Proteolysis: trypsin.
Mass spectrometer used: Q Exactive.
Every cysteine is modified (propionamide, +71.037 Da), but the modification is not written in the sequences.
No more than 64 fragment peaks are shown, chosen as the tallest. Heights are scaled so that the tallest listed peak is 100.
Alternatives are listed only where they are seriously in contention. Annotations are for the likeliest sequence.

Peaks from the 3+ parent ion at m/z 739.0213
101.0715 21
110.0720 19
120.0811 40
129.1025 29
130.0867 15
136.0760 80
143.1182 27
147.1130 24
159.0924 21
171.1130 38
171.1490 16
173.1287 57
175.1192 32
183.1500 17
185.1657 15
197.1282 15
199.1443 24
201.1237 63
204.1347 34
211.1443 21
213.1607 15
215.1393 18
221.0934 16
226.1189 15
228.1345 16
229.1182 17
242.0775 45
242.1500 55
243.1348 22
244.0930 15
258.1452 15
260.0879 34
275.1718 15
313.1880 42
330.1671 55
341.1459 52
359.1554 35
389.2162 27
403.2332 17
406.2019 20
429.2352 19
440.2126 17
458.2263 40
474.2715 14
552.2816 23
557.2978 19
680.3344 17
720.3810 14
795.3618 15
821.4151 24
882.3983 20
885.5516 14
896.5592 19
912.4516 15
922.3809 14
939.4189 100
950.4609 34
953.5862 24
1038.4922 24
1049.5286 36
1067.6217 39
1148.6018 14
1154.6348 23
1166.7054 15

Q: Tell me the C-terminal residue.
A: K, that is, lysine.

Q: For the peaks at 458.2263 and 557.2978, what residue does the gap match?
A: The gap amounts to 99.0715; the matching residue is valine (V) at residue mass 99.0684.

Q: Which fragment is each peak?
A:
101.0715 Q immonium
129.1025 y1-H2O
130.0867 y1-NH3
136.0760 Y immonium
147.1130 y1
228.1345 AVG internal
242.0775 b3-H2O
258.1452 y2-NH3
260.0879 b3
275.1718 y2
341.1459 b4-H2O
359.1554 b4
389.2162 y3
440.2126 b5-H2O
458.2263 b5
552.2816 y4
557.2978 b6
680.3344 y5
795.3618 y6
882.3983 y7
922.3809 y8-NH3
939.4189 y8
1038.4922 y9

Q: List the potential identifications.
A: DGSVVVLGYTDAVGSDQYNQK - almost certain, 99%
Probably mixed in: AVAAVNGPIAQAVLGK, charge 2, m/z 739.94; its peaks: b2 171.1130, y2 204.1347, b3 242.1500, b4 313.1880, y9 896.5592, y10 953.5862, y11 1067.6217